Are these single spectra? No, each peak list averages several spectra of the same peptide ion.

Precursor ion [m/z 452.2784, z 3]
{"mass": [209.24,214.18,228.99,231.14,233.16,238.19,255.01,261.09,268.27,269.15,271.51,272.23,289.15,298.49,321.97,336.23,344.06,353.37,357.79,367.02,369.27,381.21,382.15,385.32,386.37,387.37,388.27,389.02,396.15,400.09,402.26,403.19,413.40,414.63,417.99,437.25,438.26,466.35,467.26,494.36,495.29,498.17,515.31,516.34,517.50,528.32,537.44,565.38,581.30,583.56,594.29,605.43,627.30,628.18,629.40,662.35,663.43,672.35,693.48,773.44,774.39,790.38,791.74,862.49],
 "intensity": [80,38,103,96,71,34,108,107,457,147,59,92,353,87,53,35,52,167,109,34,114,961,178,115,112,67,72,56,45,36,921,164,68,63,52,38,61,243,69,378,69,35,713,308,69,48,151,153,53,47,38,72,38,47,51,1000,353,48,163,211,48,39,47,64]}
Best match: PVALLAQFLLNR (firm)
Share of listed intensity explained: 70%
Annotated peaks: 662.35 -> y5, 381.21 -> b4, 402.26 -> y3, 515.31 -> y4, 268.27 -> b3, 494.36 -> b5, 289.15 -> y2, 663.43 -> y5 13C, 516.34 -> y4 13C, 466.35 -> a5, 773.44 -> y6-17, 382.15 -> b4 13C, 403.19 -> y3 13C, 693.48 -> b7, 565.38 -> b6, 385.32 -> y3-17, 272.23 -> y2-17, 495.29 -> b5 13C, 629.40 -> y11^2, 774.39 -> y6-17 13C, 790.38 -> y6

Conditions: The sample was obtained from Escherichia coli. Fragmentation = HCD. Fragment tolerance: 0.5 m/z.